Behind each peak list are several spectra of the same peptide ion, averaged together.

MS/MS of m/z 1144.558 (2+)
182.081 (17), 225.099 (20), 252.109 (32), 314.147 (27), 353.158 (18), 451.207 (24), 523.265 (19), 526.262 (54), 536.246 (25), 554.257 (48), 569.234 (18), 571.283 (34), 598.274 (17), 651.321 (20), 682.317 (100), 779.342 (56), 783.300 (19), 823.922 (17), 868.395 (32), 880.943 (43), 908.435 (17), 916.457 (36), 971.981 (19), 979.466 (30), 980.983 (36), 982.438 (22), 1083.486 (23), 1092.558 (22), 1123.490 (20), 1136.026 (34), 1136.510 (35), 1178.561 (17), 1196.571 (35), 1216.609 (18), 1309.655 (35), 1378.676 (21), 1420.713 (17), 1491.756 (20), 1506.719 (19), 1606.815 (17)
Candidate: ITDSHQWNTLLSLHNAQFY
Estimated confidence: 99%
Close rivals: none found
Modified residues: none
Molecular formula: C104H150N28O31
Calculated mass: 2287.1022 Da
Species: Escherichia coli
Residues the ladder does not order: I1-H5, S12-L13, Q17-F18
Peak annotations:
182.081	y1
225.099	internal SH
252.109	internal HN
314.147	internal NAQ
353.158	internal SHQ
451.207	internal HNAQ
526.262	a5
536.246	b5-H2O
554.257	b5
682.317	b6
779.342	y6
823.922	b14++
868.395	b7
880.943	b15++
916.457	b16++
971.981	b17-NH3++
979.466	y8
982.438	b8
1083.486	b9
1092.558	y9
1178.561	b10-H2O
1196.571	b10
1309.655	b11
1378.676	b12-H2O
1420.713	y12
1491.756	b13-H2O
1606.815	y13

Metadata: Species: Escherichia coli. Precursor fragmentation: HCD.